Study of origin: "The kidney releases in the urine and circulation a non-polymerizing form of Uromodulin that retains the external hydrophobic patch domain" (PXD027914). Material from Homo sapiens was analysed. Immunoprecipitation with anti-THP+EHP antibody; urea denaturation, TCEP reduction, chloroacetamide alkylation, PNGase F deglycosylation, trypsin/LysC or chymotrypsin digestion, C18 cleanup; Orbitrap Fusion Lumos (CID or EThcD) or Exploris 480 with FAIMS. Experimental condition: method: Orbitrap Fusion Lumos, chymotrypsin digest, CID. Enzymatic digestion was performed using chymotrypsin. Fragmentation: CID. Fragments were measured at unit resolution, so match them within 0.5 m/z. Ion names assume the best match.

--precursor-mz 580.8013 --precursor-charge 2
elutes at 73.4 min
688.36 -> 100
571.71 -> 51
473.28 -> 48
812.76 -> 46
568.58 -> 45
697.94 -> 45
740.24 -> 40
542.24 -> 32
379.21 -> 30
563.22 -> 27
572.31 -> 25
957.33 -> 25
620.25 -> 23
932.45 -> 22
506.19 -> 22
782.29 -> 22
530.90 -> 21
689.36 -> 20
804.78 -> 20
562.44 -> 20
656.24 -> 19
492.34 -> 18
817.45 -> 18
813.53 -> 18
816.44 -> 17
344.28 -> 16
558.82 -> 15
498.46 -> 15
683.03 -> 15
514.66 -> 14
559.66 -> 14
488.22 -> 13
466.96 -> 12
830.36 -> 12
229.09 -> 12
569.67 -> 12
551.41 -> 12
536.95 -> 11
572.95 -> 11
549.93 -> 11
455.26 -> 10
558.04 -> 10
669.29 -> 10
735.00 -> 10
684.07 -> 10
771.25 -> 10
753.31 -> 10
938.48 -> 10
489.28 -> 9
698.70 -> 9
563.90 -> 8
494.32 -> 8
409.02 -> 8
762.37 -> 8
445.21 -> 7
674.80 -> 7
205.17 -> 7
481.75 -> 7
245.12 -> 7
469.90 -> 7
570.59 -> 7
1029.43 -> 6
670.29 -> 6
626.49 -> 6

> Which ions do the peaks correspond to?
{"688.36": "y6", "571.71": "prec-H2O^2", "473.28": "b4", "379.21": "y3", "932.45": "y8", "782.29": "b7", "689.36": "y6 isotope", "492.34": "y4", "817.45": "y7", "344.28": "b3", "466.96": "y8^2", "229.09": "b2", "455.26": "b4-H2O", "669.29": "b6", "938.48": "b8", "445.21": "a4", "205.17": "y2-H2O", "469.90": "b8^2", "1029.43": "y9-H2O"}

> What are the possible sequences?
LDDEPVIRGF
Probability: 99%
Competing matches: -

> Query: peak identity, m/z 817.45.
Ion: y7. m/z: 817.45. Corresponds to the last 7 residues (EPVIRGF), charge 1+.

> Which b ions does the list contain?
b2, b3, b4, b6, b7 and b8.

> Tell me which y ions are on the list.
y3, y4, y6, y7 and y8.